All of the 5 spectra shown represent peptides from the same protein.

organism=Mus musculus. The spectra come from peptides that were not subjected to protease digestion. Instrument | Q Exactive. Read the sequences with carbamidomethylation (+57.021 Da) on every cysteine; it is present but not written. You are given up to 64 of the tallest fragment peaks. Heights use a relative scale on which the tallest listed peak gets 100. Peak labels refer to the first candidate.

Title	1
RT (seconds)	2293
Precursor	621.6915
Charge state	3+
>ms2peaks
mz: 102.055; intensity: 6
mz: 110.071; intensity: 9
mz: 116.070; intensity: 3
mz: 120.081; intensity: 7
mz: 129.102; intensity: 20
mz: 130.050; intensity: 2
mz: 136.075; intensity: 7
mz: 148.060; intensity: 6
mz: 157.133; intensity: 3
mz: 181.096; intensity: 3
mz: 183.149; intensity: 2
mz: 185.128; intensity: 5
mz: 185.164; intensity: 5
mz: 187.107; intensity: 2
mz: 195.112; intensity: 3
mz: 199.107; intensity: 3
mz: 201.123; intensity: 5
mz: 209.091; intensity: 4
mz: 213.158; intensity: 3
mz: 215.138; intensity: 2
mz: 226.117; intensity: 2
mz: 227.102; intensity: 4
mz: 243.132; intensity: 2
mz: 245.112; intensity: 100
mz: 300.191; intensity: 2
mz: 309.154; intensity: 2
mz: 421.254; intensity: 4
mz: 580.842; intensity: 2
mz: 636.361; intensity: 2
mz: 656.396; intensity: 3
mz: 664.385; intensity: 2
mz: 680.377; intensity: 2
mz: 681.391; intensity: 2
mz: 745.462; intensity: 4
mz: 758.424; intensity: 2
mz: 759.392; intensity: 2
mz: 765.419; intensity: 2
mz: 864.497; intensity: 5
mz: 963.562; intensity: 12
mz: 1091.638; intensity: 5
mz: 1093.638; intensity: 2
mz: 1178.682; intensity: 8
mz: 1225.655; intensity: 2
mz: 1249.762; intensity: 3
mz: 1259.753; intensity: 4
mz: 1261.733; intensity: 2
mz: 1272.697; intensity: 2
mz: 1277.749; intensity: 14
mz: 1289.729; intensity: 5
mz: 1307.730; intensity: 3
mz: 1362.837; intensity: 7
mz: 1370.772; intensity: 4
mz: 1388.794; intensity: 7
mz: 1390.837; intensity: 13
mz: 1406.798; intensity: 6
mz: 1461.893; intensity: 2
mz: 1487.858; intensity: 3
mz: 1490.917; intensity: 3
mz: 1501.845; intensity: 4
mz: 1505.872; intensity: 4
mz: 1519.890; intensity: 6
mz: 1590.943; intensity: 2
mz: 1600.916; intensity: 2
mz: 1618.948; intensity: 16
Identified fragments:
  102.055 imm(E)
  110.071 imm(H)
  130.050 y1-H2O
  148.060 y1
  157.133 a2
  185.128 b2
  185.164 int(LV-CO)
  187.107 int(SV)
  201.123 int(TV)
  213.158 int(LV)
  227.102 y2-H2O
  245.112 y2
  300.191 int(TVV)
  421.254 b4
  580.842 b11-H2O²⁺
  664.385 b6
  745.462 b14²⁺
  765.419 b7
  864.497 b8
  963.562 b9
  1091.638 b10
  1178.682 b11
  1249.762 a12
  1259.753 b12-H2O
  1277.749 b12
  1362.837 a13
  1390.837 b13
  1590.943 a15
  1600.916 b15-H2O
  1618.948 b15
Top hit: ALVHKDTVVKSVIVEPE, 99%

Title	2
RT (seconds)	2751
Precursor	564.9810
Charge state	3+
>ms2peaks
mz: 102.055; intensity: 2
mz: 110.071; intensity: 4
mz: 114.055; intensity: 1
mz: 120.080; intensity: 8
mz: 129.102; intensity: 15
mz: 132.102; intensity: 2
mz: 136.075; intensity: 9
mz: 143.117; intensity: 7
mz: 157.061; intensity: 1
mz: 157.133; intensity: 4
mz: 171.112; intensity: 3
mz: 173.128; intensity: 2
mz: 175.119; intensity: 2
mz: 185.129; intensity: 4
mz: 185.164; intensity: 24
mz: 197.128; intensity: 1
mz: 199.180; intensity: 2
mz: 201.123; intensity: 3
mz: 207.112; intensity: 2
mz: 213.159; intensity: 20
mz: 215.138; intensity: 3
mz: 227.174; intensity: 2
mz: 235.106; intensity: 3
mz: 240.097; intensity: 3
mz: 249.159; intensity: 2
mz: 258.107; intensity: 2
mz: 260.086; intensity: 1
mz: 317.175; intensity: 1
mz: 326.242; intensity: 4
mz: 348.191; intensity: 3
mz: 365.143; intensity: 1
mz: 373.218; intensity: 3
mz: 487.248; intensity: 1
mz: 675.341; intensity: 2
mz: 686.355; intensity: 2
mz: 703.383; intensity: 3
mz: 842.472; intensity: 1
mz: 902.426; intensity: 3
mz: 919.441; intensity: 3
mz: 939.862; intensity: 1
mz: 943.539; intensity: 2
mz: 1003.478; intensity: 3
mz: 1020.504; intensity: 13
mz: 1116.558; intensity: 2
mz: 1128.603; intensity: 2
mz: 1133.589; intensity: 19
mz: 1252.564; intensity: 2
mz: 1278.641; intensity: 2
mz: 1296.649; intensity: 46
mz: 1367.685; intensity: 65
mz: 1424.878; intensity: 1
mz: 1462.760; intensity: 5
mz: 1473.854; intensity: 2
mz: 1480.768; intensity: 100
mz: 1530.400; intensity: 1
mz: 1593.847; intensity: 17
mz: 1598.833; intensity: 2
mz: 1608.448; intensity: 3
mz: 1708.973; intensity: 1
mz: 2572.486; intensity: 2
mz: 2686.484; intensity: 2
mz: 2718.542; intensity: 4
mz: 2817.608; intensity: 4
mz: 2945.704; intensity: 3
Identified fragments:
  102.055 imm(E)
  136.075 imm(Y)
  157.133 int(LA-CO)
  175.119 y1
  185.129 int(LA)
  185.164 a2
  197.128 int(LT-H2O)
  199.180 int(LL-CO)
  207.112 int(AY-CO)
  213.159 b2
  215.138 int(LT)
  227.174 int(LL)
  235.106 int(AY)
  326.242 b3
  348.191 int(LAY)
  373.218 y3
  675.341 y12-H2O²⁺
  686.355 y6-NH3
  703.383 y6
  902.426 y8-NH3
  1003.478 y9-NH3
  1020.504 y9
  1116.558 y10-NH3
  1133.589 y10
  1278.641 y11-H2O
  1296.649 y11
  1367.685 y12
  1462.760 y13-H2O
  1480.768 y13
  1593.847 y14
Top hit: VLLAYLTSESSRPTR, 99%

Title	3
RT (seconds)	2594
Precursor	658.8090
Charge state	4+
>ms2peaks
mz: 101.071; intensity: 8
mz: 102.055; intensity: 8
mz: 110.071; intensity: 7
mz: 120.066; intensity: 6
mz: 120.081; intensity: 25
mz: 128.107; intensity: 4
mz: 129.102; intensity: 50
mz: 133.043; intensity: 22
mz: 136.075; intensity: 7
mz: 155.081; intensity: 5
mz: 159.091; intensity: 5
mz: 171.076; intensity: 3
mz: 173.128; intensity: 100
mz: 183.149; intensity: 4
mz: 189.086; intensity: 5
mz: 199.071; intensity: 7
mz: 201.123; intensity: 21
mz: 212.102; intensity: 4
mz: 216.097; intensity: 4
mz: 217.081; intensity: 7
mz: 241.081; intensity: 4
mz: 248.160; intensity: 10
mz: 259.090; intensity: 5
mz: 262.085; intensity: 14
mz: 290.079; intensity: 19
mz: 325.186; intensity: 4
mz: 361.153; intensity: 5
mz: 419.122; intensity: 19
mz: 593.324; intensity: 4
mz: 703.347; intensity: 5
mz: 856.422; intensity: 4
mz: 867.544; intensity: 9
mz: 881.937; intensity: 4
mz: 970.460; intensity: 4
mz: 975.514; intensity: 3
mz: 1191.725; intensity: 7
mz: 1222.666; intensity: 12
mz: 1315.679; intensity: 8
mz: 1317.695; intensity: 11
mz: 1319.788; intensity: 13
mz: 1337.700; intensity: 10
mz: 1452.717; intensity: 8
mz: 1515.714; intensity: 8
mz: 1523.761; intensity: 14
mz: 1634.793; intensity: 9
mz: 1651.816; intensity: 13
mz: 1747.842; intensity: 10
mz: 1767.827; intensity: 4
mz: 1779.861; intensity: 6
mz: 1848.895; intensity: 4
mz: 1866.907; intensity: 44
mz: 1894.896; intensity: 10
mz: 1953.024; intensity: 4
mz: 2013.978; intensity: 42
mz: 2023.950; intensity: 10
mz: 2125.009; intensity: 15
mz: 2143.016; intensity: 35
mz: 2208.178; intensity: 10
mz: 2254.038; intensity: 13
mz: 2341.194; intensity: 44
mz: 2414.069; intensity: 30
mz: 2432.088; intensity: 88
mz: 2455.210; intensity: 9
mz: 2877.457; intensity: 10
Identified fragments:
  101.071 imm(Q)
  102.055 y1-H2O
  120.066 y1
  120.081 imm(F)
  133.043 imm(C(cam))
  173.128 a2
  201.123 b2
  216.097 int(SQ)
  241.081 int(EE-H2O)
  248.160 y2
  259.090 int(EE)
  262.085 int(CE-CO)
  290.079 int(CE)
  361.153 b3
  419.122 int(CEE)
  881.937 y15-NH3²⁺
  1222.666 y10
  1337.700 y11
  1452.717 y12
  1523.761 y13
  1634.793 y14-NH3
  1651.816 y14
  1779.861 y15
  1848.895 y16-H2O
  1866.907 y16
  2013.978 y17
  2125.009 y18-H2O
  2143.016 y18
  2254.038 y19-H2O
  2414.069 y20-H2O
  2432.088 y20
Top hit: SICEEFSQQADDKGCFRQVVKT, 99%

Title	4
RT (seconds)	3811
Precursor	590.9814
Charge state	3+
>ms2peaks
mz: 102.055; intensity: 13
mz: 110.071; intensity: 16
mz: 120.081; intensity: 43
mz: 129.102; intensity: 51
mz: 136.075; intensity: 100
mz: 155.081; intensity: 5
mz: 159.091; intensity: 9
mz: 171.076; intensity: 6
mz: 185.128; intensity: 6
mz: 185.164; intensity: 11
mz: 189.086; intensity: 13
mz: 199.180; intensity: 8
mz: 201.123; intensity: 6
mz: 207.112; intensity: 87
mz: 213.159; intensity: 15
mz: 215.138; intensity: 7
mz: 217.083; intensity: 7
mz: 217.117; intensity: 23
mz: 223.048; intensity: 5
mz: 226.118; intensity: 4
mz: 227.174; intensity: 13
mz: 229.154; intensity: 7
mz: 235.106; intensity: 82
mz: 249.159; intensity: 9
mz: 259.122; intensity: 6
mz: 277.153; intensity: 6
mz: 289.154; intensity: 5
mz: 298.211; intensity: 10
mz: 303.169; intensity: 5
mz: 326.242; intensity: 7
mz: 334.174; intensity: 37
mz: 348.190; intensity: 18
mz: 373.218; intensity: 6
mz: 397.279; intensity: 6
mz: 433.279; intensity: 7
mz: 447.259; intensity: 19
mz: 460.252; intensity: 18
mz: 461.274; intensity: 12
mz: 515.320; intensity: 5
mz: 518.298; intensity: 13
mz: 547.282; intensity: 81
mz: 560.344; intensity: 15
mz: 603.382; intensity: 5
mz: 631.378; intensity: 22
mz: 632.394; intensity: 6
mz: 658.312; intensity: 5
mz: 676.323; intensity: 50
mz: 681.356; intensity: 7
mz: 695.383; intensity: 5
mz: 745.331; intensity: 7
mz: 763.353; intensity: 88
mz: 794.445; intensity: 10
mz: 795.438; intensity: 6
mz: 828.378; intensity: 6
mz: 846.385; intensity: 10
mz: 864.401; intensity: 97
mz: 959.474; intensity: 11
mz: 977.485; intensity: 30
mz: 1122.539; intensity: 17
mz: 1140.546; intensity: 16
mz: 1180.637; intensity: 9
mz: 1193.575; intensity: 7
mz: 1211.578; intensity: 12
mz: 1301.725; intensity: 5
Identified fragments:
  102.055 y1-H2O
  136.075 imm(Y)
  171.076 int(TS-H2O)
  185.128 int(LA)
  185.164 int(VL-CO)
  189.086 int(TS)
  199.180 int(LL-CO)
  207.112 a2
  213.159 int(VL)
  215.138 int(LT)
  217.083 int(SE)
  217.117 y2
  227.174 int(LL)
  235.106 b2
  249.159 int(YL-CO)
  277.153 int(YL)
  298.211 int(LLA)
  326.242 int(VLL)
  334.174 b3
  348.190 int(LAY)
  373.218 y3
  397.279 int(VLLA)
  447.259 b4
  460.252 y4
  461.274 int(LLAY)
  547.282 y5
  560.344 b5
  603.382 a6
  631.378 b6
  658.312 y6-H2O
  676.323 y6
  763.353 y7
  794.445 b7
  846.385 y8-H2O
  864.401 y8
  959.474 y9-H2O
  977.485 y9
  1122.539 y10-H2O
  1140.546 y10
  1193.575 y11-H2O
  1211.578 y11
Top hit: AYVLLAYLTSESSRPT, 99%

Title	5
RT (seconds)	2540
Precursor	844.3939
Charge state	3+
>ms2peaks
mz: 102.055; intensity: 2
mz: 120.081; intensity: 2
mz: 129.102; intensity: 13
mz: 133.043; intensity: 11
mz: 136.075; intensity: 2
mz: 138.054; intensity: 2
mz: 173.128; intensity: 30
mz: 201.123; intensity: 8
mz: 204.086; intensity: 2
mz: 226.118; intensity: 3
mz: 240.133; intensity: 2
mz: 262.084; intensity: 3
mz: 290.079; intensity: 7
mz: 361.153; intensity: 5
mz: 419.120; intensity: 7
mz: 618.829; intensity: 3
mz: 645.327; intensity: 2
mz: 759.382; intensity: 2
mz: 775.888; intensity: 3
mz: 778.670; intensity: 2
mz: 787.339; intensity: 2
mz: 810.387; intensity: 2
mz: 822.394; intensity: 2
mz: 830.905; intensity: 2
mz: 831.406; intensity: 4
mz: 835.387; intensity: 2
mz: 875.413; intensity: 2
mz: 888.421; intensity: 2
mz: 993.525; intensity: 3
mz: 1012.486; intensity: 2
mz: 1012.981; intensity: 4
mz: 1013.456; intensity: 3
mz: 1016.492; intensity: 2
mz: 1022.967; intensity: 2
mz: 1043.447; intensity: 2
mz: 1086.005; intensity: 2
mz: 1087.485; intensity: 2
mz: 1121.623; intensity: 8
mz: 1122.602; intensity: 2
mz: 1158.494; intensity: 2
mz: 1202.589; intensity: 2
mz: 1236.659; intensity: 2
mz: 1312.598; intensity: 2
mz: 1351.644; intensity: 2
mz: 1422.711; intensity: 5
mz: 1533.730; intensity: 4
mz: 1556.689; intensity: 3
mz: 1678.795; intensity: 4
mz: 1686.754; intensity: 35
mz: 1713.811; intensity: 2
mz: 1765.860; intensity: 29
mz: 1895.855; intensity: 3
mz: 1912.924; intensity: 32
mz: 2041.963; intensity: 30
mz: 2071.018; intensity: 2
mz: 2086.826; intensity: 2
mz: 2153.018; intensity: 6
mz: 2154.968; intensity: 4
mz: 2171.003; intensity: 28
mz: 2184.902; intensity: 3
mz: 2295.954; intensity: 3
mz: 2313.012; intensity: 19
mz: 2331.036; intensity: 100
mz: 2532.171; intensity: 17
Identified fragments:
  102.055 imm(E)
  120.081 imm(F)
  129.102 y1-H2O
  133.043 imm(C(cam))
  173.128 y3²⁺
  201.123 b2
  262.084 int(CE-CO)
  290.079 int(CE)
  361.153 b3
  419.120 int(CEE)
  618.829 y10²⁺
  775.888 y13²⁺
  830.905 y14-H2O²⁺
  831.406 y14-NH3²⁺
  993.525 y8
  1012.486 y17-H2O²⁺
  1012.981 y17-NH3²⁺
  1086.005 y18²⁺
  1121.623 y9
  1422.711 y12
  1533.730 y13-NH3
  1765.860 y15
  1912.924 y16
  2041.963 y17
  2153.018 y18-H2O
  2171.003 y18
  2313.012 y19-H2O
  2331.036 y19
Top hit: SICEEFSQQADDKGCFRQVVK, 99%

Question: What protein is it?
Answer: Pregnancy zone protein (Pzp, Q61838).

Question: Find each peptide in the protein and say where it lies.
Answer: SICEEFSQQADDKGCFRQVVK (284-304), SICEEFSQQADDKGCFRQVVKT (284-305), ALVHKDTVVKSVIVEPE (904-920), AYVLLAYLTSESSRPT (1223-1238), VLLAYLTSESSRPTR (1225-1239).

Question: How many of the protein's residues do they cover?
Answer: 56 of 1495 residues covered (4%).